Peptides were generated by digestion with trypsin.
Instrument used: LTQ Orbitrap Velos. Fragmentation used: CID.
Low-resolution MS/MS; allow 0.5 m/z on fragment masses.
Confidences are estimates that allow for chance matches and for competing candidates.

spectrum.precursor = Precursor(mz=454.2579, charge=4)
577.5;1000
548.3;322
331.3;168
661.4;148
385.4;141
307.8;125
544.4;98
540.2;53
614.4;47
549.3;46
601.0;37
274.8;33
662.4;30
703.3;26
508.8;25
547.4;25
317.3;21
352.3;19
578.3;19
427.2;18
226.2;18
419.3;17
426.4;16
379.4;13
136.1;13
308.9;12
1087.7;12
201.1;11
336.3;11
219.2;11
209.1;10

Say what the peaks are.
{"577.5": "y7++", "548.3": "b2", "331.3": "b3++", "661.4": "b3", "307.8": "y2++", "544.4": "b7++", "614.4": "y2", "549.3": "b2 iso1", "601.0": "b8++", "274.8": "b2++", "662.4": "b3 iso1", "508.8": "b6++", "419.3": "b1"}

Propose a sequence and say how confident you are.
[iTRAQ8plex]-NEIPEEALYK[iTRAQ8plex] (almost certain, 99%)

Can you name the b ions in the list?
b1, b2, b3, b6, b7 and b8.

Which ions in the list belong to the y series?
y2 and y7.